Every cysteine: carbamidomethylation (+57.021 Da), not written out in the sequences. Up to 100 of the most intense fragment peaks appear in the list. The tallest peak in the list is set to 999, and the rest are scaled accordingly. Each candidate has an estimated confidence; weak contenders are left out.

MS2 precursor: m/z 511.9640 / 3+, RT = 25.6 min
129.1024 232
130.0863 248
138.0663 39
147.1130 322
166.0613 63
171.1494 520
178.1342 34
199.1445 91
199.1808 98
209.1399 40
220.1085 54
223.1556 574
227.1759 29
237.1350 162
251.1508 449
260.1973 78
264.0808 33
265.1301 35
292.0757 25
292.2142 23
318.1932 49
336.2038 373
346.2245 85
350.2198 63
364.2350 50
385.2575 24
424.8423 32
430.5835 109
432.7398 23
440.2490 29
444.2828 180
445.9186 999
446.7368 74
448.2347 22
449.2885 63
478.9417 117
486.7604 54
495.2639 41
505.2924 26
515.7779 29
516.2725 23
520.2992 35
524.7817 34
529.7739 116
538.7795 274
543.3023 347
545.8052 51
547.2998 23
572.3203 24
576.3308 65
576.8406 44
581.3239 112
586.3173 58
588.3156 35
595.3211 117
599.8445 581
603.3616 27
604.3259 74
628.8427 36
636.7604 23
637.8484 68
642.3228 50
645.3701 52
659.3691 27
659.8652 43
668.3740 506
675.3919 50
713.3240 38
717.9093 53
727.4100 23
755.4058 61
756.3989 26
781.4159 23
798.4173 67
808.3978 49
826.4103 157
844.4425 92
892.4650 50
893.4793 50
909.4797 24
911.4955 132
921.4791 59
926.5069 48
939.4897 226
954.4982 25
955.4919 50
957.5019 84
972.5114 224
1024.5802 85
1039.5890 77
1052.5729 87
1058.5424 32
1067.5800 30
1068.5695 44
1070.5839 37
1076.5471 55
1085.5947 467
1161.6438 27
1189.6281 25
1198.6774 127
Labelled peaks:
y1-H2O: 129.1024
y1-NH3: 130.0863
y1: 147.1130
a2: 171.1494
b2: 199.1445
internal-II-CO: 199.1808
internal-VH-CO: 209.1399
internal-HI-CO: 223.1556
internal-II: 227.1759
internal-VH: 237.1350
internal-HI: 251.1508
y2: 260.1973
b3-H2O: 318.1932
b3: 336.2038
internal-VHI: 350.2198
internal-HII: 364.2350
y4: 444.2828
y11 3+: 445.9186
b4: 449.2885
y12 3+: 478.9417
y8 2+: 486.7604
y9 2+: 543.3023
b9 2+: 545.8052
y10 2+: 599.8445
b11-H2O 2+: 628.8427
b11 2+: 637.8484
y11-H2O 2+: 659.3691
y11-NH3 2+: 659.8652
y11 2+: 668.3740
y12 2+: 717.9093
y8-H2O: 954.4982
y8-NH3: 955.4919
y8: 972.5114
y9-H2O: 1067.5800
y9-NH3: 1068.5695
y9: 1085.5947
y10: 1198.6774
Putative IDs:
#1 VVHIIQS[+27.9949]REPSLK: 0.85
#2 something unlisted: 0.15
Modifications: formylation on S7 | Precursor mass error: +1.8 ppm | Bonds covered: 8 of 12 | Protein's organism: Homo sapiens | Residues the ladder does not order: Q6-E9, P10-S11

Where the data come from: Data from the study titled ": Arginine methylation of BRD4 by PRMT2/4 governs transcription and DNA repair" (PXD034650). The sample analysed here came from Homo sapiens. The sample: strain: HEK293T; material: Myc-BRD4 immunoprecipitate gel band; genotype: overexpression of Myc-BRD4. Proteins were proteolysed with trypsin. Spectra from Orbitrap Fusion Lumos, fragmentation method HCD.